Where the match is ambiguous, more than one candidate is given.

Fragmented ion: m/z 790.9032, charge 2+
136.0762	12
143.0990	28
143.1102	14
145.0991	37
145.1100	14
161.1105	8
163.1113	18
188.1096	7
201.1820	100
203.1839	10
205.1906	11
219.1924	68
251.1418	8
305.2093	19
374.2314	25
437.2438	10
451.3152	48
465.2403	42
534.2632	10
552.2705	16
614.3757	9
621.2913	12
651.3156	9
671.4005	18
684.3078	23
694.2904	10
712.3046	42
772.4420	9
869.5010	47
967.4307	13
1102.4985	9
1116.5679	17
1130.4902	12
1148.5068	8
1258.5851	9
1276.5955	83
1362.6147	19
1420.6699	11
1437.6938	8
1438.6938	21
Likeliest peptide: (itraq8)-C(cam)SC(cam)PTGYK(itraq8)
Estimated confidence: high
Alternatives: n/a
Matched intensity: 41%; Cleavages seen: 7 of 7; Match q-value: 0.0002; Organism: Penaeus vannamei
Fragment annotation: 136.0762 (Y immonium), 305.2093 (tag ion), 437.2438 (a1), 451.3152 (y1), 465.2403 (b1), 534.2632 (b2-H2O), 552.2705 (b2), 614.3757 (y2), 671.4005 (y3), 684.3078 (a3), 694.2904 (b3-H2O), 712.3046 (b3), 772.4420 (y4), 869.5010 (y5), 967.4307 (b6), 1102.4985 (a7), 1116.5679 (y7), 1130.4902 (b7)

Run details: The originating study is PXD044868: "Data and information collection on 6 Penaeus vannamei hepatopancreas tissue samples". The sample was obtained from Penaeus vannamei. Experimental condition: material: hepatopancreas; treatment: white spot syndrome virus infection; time: 12 h post infection. enzyme=trypsin. The peptides were measured on Q Exactive HF.